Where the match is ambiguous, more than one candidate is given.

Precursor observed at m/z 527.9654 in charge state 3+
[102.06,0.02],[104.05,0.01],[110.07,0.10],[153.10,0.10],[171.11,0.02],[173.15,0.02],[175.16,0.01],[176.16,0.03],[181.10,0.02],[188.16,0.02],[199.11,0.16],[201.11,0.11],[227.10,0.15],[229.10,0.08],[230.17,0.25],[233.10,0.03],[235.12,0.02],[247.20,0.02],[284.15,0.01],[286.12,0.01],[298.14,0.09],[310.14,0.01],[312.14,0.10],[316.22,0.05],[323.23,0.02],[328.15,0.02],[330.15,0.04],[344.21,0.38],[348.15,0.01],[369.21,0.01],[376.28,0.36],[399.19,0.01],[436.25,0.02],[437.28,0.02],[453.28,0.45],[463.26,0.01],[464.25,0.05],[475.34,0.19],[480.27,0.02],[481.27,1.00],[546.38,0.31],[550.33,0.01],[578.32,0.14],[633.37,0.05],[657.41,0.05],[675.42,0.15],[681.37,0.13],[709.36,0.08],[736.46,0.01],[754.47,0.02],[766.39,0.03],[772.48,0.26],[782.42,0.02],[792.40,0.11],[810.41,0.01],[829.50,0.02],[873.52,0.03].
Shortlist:
1) [TMT6plex]-NHPMTPEAVK[TMT6plex] (confidence 0.99)
Modifications: a TMT 6/10/11-plex tag on the N-terminus and a TMT 6/10/11-plex tag on K10 | Cleavages seen: 9 of 9 | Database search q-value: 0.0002 | Species: Homo sapiens | Precursor neutral mass: 1580.874 Da
Peak assignments:
Imm-E 102.06
Imm-M 104.05
Imm-H 110.07
internal-AV 171.11
internal-TP-H2O 181.10
internal-TP 199.11
internal-PM-CO 201.11
internal-PE 227.10
internal-PM 229.10
cleaved tag 230.17
internal-MT 233.10
internal-HP 235.12
internal-PEA 298.14
internal-TPE-H2O 310.14
internal-PMT-H2O 312.14
a1 316.22
internal-TPE 328.15
internal-PMT 330.15
b1 344.21
y1 376.28
internal-TPEA 399.19
a2 453.28
b2-H2O 463.26
b2-NH3 464.25
y2 475.34
b2 481.27
y3 546.38
a3 550.33
b3 578.32
y4-H2O 657.41
y4 675.42
a4 681.37
b4 709.36
y5-H2O 754.47
y5 772.48
a5 782.42
b5-H2O 792.40
b5 810.41
y6 873.52

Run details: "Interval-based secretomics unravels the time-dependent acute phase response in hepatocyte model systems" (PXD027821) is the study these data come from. The sample was sourced from Homo sapiens. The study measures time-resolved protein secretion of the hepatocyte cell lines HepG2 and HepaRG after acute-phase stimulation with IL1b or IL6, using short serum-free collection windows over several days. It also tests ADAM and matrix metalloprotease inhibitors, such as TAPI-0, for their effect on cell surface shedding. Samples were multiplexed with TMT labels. Conditions of this sample: material: secretome (cell culture supernatant). The protease here was trypsin. Acquisition instrument: Q Exactive.